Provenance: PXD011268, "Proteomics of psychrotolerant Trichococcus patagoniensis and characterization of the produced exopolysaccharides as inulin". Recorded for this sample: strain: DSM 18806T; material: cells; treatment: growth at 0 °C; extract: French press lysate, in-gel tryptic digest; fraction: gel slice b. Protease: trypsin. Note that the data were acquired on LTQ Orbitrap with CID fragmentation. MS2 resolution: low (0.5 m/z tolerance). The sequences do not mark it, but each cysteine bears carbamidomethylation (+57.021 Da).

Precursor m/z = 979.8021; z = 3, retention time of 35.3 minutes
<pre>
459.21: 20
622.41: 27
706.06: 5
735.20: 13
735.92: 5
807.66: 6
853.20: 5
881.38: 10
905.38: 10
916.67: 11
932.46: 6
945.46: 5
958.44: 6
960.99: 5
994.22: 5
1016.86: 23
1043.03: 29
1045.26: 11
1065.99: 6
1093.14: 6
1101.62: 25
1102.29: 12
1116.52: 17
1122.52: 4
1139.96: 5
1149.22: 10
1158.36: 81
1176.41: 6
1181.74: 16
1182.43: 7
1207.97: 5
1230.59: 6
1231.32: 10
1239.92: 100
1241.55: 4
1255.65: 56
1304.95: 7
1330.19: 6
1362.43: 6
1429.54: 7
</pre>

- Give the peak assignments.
  459.21 y4 | 622.41 y5 +Y | 735.20 y6 +L | 905.38 y8 +GL | 1176.41 y11 +AEA | 1043.03 y19 2+ | 1116.52 y20 2+ +M[+15.9949] | 1181.74 y21 2+ +M | 1255.65 y22 2+ +F | 1304.95 y23 2+ +V | 1362.43 y24 2+ +D | 853.20 b8 | 1429.54 b13 | 807.66 b15 2+ +GQ | 881.38 b16 2+ +M[+15.9949] | 1016.86 b19 2+ +AEA | 1045.26 b20 2+ +G | 1101.62 b21 2+ +L | 1158.36 b22 2+ +L | 1239.92 b23 2+ +Y | 958.44 y9-H2O | 1093.14 b21-H2O 2+

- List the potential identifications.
  AAADVFMM[+15.9949]PHDQVGQM[+15.9949]AEAGLLYPNTK (0.95)

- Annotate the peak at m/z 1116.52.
  m/z 1116.52 represents y20 2+, namely the last 20 residues (MPHDQVGQMAEAGLLYPNTK), charge 2+.

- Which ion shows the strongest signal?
  m/z 1239.92 corresponds to b23 2+, i.e. the first 23 residues (AAADVFMMPHDQVGQMAEAGLLY), charge 2+.

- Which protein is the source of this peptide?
  Carbohydrate ABC transporter substrate-binding protein (CUT1 family) (C8U37_104100, A0A2T5INT0), residues 98 to 124.

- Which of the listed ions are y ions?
  y4, y5, y6, y8, y11, y19, y20, y21, y22, y23 and y24.